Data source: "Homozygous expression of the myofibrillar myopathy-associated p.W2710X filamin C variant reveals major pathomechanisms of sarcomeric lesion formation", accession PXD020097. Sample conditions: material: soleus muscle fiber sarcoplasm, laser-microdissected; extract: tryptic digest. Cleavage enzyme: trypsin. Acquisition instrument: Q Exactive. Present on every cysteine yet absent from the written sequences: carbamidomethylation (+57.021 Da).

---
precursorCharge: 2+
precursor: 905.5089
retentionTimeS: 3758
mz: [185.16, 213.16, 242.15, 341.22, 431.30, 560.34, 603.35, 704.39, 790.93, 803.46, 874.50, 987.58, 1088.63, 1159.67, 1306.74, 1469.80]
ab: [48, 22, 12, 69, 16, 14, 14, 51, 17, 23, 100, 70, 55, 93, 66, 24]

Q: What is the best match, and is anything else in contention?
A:
  VIQYFATIAATGDLAKK - 0.99

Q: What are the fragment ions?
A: 185.16 [a2], 213.16 [b2], 242.15 [int IQ], 341.22 [b3], 790.93 [y15-17^2], 803.46 [y8], 874.50 [y9], 987.58 [y10], 1088.63 [y11], 1159.67 [y12], 1306.74 [y13], 1469.80 [y14]